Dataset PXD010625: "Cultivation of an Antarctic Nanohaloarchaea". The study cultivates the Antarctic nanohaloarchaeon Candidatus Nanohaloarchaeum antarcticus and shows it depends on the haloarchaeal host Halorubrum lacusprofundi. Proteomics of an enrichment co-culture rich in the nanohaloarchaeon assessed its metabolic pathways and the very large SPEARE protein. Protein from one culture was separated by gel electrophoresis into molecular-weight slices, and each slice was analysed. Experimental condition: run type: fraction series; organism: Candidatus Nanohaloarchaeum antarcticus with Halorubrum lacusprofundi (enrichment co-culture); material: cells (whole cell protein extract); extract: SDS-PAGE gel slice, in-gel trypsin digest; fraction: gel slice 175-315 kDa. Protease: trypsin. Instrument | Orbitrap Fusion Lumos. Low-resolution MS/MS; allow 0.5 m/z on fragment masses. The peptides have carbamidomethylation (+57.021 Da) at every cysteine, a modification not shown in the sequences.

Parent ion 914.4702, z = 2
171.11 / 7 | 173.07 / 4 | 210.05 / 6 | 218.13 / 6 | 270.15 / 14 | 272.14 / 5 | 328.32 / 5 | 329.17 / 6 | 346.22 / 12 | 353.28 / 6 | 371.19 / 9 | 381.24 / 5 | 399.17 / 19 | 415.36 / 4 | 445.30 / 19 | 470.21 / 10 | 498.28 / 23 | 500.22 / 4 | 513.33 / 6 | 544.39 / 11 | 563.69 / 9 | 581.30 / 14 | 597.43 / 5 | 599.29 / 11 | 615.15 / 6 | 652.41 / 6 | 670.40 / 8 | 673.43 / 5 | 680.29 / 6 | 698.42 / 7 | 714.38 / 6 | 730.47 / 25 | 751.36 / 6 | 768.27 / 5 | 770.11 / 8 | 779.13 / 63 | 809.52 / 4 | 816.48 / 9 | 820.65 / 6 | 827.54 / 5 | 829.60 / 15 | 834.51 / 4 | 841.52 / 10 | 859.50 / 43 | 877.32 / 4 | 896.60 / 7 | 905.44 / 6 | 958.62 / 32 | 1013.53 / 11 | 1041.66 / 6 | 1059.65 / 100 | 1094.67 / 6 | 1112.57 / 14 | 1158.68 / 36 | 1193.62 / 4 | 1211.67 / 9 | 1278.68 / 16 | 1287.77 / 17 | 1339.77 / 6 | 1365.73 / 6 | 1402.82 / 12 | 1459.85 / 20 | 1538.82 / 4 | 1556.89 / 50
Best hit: GLTPGDEVTVEGEVVQAK
Assignment confidence: 0.99
Formula: C78H130N20O30
Matched intensity: 66%
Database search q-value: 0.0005
Neutral mass: 1826.926 Da
Ion assignments:
b2: 171.11
y2: 218.13
b3: 272.14
y3-H2O: 328.32
y3-NH3: 329.17
y3: 346.22
y4: 445.30
a6: 513.33
y5: 544.39
b7-H2O: 652.41
b7: 670.40
y6: 673.43
y7: 730.47
b8-H2O: 751.36
y15²⁺: 779.13
y16²⁺: 829.60
y8-H2O: 841.52
y8: 859.50
parent-H2O²⁺: 905.44
y9: 958.62
y10-H2O: 1041.66
y10: 1059.65
y11: 1158.68
y12: 1287.77
b14-H2O: 1365.73
y13: 1402.82
y14: 1459.85
y15-H2O: 1538.82
y15: 1556.89